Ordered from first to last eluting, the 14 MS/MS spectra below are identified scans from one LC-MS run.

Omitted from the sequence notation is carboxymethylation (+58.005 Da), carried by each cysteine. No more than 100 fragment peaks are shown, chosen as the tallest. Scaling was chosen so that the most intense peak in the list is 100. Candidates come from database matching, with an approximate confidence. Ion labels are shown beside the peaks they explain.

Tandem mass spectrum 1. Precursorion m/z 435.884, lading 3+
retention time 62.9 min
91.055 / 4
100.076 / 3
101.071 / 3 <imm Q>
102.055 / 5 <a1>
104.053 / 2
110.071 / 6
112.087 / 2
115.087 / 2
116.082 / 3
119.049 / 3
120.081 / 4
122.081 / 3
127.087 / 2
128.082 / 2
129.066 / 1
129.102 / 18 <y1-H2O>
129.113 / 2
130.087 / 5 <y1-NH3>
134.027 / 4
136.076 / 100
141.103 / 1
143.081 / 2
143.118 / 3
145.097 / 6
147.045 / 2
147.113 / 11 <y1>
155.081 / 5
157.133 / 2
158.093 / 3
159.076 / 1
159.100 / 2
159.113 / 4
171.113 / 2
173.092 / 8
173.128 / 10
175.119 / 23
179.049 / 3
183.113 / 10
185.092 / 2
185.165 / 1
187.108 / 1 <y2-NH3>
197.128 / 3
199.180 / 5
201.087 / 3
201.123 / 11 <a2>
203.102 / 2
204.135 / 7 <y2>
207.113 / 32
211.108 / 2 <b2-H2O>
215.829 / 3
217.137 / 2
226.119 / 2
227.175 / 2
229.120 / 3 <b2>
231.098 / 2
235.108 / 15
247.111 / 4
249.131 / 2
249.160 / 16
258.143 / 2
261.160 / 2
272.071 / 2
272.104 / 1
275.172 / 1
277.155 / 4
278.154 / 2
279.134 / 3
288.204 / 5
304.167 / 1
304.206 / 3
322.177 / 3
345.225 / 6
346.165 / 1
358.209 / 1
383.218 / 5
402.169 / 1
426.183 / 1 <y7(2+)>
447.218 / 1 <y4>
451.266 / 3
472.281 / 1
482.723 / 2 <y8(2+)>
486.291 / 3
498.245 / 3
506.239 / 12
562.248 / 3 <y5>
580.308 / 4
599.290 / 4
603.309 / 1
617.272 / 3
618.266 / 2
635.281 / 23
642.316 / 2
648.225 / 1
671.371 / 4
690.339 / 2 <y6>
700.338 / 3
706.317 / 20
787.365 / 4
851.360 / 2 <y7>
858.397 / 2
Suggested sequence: EVILCKDQDGK - good
Formula: C54H92N14O21S
Intensity explained: 14%
Another precursor seems to contribute: YAECGLR (2+), giving y1 175.119, b2 235.108, y2 288.204, y3 345.225, y4 506.239, y5 635.281, y6 706.317

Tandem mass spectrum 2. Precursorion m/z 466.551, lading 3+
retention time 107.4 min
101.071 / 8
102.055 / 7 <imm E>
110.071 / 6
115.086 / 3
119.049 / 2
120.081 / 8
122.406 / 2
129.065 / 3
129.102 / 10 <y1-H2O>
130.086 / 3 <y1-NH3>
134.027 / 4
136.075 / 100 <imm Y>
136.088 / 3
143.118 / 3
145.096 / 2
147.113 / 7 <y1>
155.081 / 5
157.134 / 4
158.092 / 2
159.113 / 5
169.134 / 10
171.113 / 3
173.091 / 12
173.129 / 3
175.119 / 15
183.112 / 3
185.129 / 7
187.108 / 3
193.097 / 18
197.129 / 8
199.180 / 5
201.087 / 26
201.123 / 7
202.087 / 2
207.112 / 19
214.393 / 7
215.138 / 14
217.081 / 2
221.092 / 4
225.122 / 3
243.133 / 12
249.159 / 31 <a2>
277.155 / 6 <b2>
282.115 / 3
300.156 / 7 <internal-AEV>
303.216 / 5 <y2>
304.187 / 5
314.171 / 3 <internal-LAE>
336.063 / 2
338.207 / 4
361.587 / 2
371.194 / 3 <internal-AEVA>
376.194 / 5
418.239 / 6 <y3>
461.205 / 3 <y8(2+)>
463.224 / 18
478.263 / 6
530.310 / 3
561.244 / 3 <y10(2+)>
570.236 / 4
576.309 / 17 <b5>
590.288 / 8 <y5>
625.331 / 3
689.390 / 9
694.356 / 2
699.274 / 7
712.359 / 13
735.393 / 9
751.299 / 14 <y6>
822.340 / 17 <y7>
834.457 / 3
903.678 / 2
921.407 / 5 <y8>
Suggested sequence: YLAEVACGDDRK - firm
Formula: C58H92N16O22S
Intensity explained: 42%

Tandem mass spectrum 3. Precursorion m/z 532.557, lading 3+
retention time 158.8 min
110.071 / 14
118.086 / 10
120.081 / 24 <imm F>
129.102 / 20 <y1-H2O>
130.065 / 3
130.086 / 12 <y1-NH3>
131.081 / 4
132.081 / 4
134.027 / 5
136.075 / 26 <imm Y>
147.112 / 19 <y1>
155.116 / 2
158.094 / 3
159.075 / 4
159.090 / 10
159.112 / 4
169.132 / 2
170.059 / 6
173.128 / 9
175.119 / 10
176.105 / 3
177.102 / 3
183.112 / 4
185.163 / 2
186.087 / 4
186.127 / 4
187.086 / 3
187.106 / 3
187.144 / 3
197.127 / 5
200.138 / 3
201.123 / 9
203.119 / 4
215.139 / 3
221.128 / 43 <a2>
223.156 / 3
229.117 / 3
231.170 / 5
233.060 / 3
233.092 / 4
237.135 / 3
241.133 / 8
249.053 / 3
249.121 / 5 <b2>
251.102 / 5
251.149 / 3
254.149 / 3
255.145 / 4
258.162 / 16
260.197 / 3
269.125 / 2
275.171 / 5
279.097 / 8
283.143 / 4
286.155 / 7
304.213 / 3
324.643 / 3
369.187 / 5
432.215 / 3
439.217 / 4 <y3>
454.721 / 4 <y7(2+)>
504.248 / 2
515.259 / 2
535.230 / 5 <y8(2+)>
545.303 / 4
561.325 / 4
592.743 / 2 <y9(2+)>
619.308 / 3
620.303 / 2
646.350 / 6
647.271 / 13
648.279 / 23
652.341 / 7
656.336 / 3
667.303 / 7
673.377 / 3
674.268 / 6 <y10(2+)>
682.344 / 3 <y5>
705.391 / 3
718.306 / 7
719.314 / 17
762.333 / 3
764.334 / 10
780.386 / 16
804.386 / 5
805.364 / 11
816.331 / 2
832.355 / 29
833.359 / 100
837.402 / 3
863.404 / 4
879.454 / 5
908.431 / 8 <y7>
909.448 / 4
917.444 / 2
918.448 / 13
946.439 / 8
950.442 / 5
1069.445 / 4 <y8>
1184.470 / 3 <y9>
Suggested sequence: TFYDCPEKDYEK - firm
Formula: C71H98N14O26S
Intensity explained: 25%

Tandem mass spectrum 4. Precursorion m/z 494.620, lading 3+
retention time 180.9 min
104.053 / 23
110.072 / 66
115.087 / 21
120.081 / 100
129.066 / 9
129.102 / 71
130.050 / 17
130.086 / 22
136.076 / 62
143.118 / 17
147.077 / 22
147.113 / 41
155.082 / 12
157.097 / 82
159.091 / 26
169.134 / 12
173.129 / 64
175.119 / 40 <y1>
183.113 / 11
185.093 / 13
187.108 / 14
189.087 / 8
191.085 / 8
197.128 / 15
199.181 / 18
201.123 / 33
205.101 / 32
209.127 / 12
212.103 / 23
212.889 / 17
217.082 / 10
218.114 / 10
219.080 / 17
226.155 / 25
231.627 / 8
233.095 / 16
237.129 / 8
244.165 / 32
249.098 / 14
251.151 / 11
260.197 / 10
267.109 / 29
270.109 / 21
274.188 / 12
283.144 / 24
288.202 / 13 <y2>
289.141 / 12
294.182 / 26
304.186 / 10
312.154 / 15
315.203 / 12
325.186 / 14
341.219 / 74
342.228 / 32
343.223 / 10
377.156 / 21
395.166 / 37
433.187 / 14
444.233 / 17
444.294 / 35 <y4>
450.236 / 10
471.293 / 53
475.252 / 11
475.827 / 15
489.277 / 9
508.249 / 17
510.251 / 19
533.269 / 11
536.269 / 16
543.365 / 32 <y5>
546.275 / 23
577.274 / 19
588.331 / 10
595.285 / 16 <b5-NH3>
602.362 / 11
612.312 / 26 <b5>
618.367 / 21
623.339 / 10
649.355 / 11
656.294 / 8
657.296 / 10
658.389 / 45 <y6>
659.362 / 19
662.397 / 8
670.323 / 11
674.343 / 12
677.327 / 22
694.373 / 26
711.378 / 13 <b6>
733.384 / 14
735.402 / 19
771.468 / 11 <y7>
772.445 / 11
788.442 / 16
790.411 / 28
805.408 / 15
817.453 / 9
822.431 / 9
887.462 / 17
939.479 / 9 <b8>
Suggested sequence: RKPDDVLDVGVLR - good
Formula: C64H112N20O20
Intensity explained: 11%
Protein: Basigin (BSG, F7HIJ3)

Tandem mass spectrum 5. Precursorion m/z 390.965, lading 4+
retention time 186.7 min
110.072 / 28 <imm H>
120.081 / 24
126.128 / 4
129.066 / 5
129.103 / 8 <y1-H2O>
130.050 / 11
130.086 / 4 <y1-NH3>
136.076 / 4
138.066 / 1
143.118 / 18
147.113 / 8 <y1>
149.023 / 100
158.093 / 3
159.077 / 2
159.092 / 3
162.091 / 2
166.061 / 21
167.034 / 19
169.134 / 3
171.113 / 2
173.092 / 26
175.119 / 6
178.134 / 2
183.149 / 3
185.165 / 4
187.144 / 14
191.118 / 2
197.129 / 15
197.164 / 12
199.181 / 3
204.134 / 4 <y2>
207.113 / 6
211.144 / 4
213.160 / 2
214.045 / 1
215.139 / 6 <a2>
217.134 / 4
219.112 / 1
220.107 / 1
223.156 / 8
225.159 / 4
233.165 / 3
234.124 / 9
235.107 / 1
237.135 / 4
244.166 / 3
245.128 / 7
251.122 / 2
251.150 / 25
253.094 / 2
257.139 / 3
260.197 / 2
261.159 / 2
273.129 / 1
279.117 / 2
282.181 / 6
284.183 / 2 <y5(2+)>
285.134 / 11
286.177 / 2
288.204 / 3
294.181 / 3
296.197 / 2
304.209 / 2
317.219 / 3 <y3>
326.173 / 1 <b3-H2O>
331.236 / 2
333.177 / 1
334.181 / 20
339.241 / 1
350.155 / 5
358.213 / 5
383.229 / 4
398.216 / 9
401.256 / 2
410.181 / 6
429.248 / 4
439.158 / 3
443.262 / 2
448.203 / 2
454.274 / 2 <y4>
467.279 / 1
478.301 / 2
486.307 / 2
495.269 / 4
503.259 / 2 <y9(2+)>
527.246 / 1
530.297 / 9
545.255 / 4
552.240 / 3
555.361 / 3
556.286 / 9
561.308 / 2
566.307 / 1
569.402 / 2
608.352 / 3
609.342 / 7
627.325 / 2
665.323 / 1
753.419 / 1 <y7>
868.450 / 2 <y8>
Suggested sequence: EITIVHDADLHIGK - good
Formula: C69H113N19O22
Intensity explained: 12%
Protein: Immunoglobulin like domain containing receptor 2 (ILDR2, A0A8I3W1Y7)

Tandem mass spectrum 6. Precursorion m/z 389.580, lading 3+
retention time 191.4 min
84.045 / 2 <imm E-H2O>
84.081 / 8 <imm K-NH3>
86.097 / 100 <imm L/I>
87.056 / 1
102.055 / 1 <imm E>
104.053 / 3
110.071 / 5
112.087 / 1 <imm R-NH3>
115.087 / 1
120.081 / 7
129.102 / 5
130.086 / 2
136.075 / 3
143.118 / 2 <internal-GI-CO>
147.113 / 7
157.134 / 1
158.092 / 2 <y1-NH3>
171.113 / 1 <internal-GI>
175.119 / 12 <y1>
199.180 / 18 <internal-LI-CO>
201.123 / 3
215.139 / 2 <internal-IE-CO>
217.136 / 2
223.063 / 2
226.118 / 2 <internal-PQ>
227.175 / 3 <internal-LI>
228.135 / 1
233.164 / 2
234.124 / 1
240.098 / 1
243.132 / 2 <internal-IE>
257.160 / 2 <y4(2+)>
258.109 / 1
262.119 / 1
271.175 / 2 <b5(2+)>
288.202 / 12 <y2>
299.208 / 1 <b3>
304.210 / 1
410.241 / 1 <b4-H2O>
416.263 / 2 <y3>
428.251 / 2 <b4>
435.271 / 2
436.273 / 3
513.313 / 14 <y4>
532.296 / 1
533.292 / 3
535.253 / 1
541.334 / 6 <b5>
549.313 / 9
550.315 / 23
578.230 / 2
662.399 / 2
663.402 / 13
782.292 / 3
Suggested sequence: KGIELIPQIR - firm
Formula: C53H95N15O14
Intensity explained: 64%
Protein: 1-phosphatidylinositol 4,5-bisphosphate phosphodiesterase (PLCB4, F7DT02)

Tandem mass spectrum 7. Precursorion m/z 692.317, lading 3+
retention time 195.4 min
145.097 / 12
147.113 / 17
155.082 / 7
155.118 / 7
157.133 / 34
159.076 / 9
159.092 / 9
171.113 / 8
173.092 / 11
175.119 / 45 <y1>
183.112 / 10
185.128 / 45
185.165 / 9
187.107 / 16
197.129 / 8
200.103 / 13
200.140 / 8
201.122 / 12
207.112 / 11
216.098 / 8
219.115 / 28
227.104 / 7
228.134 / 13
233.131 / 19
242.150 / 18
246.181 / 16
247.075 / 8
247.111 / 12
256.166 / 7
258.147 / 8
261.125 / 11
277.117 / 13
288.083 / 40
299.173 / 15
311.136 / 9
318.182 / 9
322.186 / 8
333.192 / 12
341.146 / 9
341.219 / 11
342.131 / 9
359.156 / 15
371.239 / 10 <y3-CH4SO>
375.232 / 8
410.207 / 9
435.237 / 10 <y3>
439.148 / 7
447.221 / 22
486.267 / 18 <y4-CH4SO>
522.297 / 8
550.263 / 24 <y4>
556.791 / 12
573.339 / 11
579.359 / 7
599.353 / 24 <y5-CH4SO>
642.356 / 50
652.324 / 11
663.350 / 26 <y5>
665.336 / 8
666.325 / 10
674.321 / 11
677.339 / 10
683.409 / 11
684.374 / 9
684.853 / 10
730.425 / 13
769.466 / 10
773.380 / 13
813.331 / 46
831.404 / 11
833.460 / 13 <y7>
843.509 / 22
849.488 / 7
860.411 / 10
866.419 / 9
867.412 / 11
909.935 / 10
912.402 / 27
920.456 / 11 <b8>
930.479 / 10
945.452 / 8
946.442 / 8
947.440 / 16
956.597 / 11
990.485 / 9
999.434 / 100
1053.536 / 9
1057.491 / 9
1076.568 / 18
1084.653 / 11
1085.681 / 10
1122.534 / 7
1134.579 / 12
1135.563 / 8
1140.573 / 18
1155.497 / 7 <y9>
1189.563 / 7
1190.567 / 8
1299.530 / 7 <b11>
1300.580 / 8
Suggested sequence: LIHENQGQCCGLIDLM[Oxidation]R - good
Formula: C84H139N25O30S3
Intensity explained: 14%
Protein: Nesprin-1 (SYNE1, U3E960)
Another precursor seems to contribute: GDDVSVCQWYR (2+), giving b3 288.083, y4 652.324, y5 813.331, y6 912.402, y7 999.434

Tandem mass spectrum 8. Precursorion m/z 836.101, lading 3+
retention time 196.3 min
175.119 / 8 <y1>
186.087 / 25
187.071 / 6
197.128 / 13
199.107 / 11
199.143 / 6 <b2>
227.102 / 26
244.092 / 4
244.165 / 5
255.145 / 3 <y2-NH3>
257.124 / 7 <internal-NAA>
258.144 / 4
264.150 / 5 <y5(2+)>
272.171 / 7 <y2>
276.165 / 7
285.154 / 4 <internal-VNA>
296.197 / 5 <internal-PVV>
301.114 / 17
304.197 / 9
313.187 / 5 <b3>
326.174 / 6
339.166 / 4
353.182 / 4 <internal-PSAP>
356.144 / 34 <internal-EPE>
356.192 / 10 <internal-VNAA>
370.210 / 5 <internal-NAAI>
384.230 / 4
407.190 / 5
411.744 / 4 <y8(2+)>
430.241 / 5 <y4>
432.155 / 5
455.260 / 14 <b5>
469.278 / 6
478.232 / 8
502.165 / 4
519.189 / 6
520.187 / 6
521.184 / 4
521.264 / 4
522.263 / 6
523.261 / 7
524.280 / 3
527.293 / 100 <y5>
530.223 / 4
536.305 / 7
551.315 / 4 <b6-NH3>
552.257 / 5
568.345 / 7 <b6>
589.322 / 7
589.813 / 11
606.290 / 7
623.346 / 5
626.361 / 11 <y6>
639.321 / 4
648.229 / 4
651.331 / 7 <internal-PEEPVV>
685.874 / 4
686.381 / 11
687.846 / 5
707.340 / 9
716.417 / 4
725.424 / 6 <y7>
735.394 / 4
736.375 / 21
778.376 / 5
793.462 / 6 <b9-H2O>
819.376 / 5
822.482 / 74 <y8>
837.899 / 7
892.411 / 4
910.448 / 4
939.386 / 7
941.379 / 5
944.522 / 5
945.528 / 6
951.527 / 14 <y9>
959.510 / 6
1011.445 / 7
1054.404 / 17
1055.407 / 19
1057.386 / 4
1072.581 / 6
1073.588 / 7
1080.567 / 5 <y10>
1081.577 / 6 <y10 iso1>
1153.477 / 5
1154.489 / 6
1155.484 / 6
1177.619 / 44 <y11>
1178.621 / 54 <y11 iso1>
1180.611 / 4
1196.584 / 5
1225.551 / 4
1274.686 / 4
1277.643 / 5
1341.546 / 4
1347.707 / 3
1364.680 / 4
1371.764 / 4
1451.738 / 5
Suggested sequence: VVNAAIATASSASGEPEEPVVPSAPR - firm
Formula: C107H176N30O39
Intensity explained: 48%
Protein: Spectrin beta chain (SPTBN2, A0A8I3WMR6)
Another precursor seems to contribute: NADMSEDM[Oxidation]QQDAVDCATQAMEK (3+), giving b2 186.087, b3 301.114, b4 432.155, y4 478.232, b5 519.189, y5 606.290, b6 648.229, y6 707.340, y7 778.376, y8 939.386, y10 1153.477

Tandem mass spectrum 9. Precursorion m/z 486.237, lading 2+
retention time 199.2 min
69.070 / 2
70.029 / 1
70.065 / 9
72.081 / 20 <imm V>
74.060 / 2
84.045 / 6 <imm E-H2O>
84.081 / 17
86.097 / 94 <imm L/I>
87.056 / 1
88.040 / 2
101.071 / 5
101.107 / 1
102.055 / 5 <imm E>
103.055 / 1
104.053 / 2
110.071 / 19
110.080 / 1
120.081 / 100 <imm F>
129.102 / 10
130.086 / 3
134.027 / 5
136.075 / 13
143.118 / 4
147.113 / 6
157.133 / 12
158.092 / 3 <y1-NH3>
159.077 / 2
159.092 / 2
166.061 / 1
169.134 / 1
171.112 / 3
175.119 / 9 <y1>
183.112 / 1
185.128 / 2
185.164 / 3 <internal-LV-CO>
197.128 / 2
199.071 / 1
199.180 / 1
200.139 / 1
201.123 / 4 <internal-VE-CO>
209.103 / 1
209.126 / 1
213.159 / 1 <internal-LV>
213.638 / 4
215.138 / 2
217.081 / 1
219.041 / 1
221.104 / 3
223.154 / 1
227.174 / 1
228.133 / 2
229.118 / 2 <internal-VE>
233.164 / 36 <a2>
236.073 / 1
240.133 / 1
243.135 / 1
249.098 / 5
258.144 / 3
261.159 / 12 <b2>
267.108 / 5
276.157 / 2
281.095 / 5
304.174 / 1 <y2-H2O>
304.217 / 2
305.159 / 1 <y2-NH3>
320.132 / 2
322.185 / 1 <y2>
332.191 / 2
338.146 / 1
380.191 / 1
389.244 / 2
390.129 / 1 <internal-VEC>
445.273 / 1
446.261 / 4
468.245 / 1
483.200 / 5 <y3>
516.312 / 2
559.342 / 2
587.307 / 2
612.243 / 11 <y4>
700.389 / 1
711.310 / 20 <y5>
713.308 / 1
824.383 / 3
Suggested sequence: FLVECFR - firm
Formula: C45H66N10O12S
Intensity explained: 62%

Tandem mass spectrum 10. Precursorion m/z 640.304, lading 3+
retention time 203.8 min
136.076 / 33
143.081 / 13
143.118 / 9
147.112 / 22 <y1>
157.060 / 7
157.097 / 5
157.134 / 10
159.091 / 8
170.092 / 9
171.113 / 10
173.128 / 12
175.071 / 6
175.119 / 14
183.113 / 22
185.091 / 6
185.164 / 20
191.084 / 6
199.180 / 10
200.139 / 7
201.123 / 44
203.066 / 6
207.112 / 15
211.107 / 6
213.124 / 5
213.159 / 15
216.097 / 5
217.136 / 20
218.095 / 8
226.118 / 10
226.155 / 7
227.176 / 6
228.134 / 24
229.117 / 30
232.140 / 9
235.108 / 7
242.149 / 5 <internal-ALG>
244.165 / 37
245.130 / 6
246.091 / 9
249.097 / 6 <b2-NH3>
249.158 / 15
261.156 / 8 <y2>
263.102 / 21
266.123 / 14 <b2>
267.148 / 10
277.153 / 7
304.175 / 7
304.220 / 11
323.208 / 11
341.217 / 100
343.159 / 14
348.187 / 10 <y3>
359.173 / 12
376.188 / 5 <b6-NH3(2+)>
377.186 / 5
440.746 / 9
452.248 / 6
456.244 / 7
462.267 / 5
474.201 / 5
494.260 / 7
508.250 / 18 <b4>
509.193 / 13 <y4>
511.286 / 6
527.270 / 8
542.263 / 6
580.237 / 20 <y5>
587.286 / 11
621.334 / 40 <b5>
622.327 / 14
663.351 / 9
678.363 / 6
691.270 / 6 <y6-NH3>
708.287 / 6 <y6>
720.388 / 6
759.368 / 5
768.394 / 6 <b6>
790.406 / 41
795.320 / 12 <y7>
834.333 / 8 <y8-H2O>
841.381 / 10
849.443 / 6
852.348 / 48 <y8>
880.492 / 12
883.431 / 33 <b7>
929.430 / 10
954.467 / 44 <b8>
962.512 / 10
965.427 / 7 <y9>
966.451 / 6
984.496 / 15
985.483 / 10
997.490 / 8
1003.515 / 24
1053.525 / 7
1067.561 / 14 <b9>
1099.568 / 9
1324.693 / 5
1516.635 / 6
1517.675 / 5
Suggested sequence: HQLEIFDALGSQACSNK - firm
Formula: C81H127N23O29S
Intensity explained: 26%
Another precursor seems to contribute: LDLNMLSDSENPQHLELHEPPK (4+), giving b2 229.117, y2 244.165, y3 341.217, b4 456.244, b5 587.286, y7 849.443, y11 1324.693

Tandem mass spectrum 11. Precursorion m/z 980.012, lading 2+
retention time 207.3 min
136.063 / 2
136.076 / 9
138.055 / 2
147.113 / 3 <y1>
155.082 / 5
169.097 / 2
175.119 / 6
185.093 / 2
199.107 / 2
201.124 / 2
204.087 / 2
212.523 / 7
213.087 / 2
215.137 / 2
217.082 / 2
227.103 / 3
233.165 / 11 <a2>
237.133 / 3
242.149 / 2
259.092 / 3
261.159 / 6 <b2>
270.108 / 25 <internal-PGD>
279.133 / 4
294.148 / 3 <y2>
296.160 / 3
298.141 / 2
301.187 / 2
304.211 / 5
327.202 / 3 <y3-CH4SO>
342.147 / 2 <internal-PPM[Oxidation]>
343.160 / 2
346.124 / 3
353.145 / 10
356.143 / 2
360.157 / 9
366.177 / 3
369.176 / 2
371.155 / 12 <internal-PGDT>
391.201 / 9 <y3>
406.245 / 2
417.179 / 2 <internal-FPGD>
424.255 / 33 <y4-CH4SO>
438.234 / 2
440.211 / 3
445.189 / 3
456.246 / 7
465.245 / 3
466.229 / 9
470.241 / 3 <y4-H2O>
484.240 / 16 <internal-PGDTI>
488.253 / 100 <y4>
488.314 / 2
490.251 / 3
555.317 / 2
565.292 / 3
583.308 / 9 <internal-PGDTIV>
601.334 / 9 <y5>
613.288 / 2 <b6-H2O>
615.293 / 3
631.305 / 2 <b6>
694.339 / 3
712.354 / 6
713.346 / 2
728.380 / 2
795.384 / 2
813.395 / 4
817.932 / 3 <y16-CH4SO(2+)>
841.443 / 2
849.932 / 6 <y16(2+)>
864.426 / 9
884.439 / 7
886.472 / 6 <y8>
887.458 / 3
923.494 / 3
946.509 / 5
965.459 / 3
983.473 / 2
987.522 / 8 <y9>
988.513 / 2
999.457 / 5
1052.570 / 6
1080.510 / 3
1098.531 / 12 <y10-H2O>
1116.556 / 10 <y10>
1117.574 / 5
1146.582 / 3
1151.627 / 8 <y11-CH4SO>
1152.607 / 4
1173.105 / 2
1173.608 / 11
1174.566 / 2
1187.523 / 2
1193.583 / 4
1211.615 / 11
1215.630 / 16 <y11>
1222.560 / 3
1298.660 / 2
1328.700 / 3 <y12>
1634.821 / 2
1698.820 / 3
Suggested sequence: IFPGDTIVETGEVIPPM[Oxidation]K - firm
Formula: C89H143N19O28S
Intensity explained: 54%

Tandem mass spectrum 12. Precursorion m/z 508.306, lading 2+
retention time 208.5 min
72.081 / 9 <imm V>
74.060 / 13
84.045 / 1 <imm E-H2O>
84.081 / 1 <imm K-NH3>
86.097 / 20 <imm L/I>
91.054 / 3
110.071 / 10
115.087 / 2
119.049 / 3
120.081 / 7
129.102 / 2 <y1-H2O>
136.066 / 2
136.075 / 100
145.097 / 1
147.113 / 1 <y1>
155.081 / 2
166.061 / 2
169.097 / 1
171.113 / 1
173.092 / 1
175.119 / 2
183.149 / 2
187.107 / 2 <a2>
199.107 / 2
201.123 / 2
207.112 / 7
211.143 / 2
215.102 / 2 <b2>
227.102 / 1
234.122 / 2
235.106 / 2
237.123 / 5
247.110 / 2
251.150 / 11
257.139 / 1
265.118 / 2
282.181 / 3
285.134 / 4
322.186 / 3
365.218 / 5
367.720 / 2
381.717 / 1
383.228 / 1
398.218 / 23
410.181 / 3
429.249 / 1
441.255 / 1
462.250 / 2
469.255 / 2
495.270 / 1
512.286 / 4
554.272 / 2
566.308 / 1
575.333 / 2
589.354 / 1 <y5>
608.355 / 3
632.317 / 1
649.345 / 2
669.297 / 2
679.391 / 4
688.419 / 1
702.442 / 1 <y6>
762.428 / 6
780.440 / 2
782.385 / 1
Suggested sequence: VDVLESLIK - good
Formula: C46H82N10O15
Intensity explained: 13%
Protein: Dystonin (DST, F6XJZ9)

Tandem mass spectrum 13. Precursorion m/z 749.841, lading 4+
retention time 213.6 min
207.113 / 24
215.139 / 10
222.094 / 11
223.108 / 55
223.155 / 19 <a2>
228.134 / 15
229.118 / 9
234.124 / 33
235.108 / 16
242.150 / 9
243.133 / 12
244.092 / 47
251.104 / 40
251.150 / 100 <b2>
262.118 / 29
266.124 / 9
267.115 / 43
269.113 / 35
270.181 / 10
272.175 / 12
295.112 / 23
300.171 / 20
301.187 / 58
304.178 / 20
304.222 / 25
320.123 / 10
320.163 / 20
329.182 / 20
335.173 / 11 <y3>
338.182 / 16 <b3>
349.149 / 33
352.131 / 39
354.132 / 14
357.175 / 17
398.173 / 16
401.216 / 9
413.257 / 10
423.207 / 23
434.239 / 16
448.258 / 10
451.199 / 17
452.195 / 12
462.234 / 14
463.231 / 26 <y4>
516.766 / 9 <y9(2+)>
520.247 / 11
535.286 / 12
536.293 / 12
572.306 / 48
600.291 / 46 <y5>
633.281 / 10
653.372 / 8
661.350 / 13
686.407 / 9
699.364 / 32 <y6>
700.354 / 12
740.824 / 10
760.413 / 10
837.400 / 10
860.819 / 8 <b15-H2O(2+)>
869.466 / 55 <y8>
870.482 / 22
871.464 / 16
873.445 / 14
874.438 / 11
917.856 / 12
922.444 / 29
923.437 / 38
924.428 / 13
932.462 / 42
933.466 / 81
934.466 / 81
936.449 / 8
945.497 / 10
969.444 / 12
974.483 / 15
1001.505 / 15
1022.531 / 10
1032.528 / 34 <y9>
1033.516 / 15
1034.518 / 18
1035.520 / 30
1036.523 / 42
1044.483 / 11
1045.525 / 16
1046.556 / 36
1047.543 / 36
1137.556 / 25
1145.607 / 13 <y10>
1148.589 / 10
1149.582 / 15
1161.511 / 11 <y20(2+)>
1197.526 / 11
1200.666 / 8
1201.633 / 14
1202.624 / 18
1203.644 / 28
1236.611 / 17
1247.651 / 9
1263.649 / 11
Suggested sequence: LHSYSSPTFCDHCGSLLYGLVHQGMK - good
Formula: C131H194N34O41S3
Intensity explained: 17%
Another precursor seems to contribute: MYGVLPWNSFPGK (2+), giving b2 295.112, y3 301.187, b3 352.131, y4 448.258, b4 451.199, y5 535.286, y8 932.462, y11 1201.633

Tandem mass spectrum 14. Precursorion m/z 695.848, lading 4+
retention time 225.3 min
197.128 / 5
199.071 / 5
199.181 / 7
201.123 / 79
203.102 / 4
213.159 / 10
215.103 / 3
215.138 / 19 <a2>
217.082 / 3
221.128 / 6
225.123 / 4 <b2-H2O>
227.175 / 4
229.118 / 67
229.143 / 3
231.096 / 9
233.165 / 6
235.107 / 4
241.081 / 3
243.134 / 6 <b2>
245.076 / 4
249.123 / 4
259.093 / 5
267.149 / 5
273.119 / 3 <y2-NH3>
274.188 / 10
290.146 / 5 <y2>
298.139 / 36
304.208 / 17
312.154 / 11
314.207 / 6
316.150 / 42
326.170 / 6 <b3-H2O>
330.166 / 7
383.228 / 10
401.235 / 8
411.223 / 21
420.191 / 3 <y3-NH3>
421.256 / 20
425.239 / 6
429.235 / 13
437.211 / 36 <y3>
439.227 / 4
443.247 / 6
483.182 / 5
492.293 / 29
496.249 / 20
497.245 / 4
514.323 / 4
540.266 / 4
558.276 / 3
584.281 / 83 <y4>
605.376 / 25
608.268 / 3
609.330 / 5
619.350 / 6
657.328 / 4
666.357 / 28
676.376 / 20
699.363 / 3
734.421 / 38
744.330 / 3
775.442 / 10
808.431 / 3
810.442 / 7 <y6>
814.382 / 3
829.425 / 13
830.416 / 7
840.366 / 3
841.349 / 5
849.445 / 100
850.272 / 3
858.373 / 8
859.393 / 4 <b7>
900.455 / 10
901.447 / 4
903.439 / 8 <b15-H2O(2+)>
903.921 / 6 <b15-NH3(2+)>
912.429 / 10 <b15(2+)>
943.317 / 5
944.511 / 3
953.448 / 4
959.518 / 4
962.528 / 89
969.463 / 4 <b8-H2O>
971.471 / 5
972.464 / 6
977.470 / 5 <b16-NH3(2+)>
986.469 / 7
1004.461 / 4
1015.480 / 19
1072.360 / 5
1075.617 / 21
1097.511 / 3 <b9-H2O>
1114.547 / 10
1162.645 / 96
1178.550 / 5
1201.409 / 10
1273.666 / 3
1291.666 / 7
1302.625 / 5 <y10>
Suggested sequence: ELTEEEKQQILHSEEFLIFFDR - good
Formula: C126H190N30O41
Intensity explained: 16%

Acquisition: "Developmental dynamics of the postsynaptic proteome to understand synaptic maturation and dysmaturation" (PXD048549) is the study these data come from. The study's record names Callithrix jacchus and Mus musculus. Experimental condition: health: normal; time: adult; extract: postsynaptic density fraction. The digestion used trypsin. MS instrument: Q Exactive HF-X | fragmentation: HCD.